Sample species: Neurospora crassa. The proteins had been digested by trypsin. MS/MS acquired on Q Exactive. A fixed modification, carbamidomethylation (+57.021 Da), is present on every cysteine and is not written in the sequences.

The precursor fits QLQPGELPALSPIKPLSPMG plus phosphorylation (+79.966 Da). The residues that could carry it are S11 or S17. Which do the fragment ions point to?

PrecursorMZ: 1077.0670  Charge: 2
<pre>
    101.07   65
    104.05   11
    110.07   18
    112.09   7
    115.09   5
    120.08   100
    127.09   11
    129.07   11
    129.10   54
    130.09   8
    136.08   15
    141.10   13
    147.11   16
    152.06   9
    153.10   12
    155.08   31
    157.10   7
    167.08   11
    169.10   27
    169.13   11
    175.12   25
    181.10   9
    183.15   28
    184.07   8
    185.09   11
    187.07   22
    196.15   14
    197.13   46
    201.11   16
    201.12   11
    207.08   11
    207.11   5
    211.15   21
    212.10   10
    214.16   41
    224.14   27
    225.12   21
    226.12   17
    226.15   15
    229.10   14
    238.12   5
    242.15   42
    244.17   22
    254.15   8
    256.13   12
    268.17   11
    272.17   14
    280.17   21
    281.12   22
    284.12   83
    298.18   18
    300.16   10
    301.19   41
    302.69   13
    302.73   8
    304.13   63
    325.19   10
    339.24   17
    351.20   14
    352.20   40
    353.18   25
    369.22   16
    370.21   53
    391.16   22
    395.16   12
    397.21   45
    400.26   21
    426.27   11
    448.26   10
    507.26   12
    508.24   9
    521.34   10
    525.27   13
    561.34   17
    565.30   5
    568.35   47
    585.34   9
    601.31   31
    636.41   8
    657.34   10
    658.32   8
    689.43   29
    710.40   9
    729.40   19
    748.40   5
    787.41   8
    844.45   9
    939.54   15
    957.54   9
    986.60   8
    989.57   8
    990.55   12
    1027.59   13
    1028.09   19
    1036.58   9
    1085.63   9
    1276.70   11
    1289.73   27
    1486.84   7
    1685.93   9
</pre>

Judged by y4+ at 391.16, y7+ at 729.40 and y9+ at 939.54, the fit is to S11 and not to S17. Site = S11; peptide = QLQPGELPALS[+79.9663]PIKPLSPMG.

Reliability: probable
Assignments: 207.08 -> y2+ | 304.13 -> y3+ | 391.16 -> y4+ | 601.31 -> y6+ | 729.40 -> y7+ | 939.54 -> y9+ | 242.15 -> b2+ | 370.21 -> b3+ | 1289.73 -> y13-H3PO4+ | 1685.93 -> y17-H3PO4+ | 224.14 -> b2-H2O+ | 225.12 -> b2-NH3+ | 352.20 -> b3-H2O+ | 353.18 -> b3-NH3+ | 507.26 -> b5-NH3+ | 748.40 -> b7-H2O+ | 990.55 -> b19-H3PO4++ | 101.07 -> a1+ | 214.16 -> a2+ | 280.17 -> internal-PLS-H2O | 284.12 -> internal-PGE | 298.18 -> internal-PLS | 300.16 -> internal-GEL | 339.24 -> internal-PIK | 397.21 -> internal-PGEL | 426.27 -> internal-KPLS | 565.30 -> internal-PGELPA | 636.41 -> internal-PIKPLS | 104.05 -> immonium M